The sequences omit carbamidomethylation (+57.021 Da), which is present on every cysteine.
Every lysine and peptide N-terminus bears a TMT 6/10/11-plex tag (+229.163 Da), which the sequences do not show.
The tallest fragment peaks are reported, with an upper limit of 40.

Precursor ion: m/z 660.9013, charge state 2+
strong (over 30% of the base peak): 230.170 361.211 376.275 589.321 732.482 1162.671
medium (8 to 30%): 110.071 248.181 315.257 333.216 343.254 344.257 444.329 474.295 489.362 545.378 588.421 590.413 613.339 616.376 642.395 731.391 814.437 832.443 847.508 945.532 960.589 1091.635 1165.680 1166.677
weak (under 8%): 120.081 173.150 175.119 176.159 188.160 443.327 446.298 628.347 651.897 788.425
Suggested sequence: MIDAATLK, 99%
Mods: only the fixed ones | Error: -0.6 ppm | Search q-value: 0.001 | Observed mass: 1319.788 Da | Peptide ends: one end was not made by the enzyme
Interpreted peaks:
m/z 230.170: cleaved tag
m/z 333.216: a1
m/z 361.211: b1
m/z 376.275: y1
m/z 446.298: a2
m/z 474.295: b2
m/z 489.362: y2
m/z 589.321: b3
m/z 590.413: y3
m/z 651.897: p-H2O++
m/z 731.391: b5
m/z 732.482: y5
m/z 814.437: b6-H2O
m/z 832.443: b6
m/z 847.508: y6
m/z 945.532: b7
m/z 960.589: y7

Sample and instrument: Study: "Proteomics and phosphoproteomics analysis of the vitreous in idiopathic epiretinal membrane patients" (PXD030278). Organism(s): Homo sapiens. The sample: material: vitreous humor. Cleaved with trypsin. Instrument: Orbitrap Exploris 480 (fragmentation by HCD).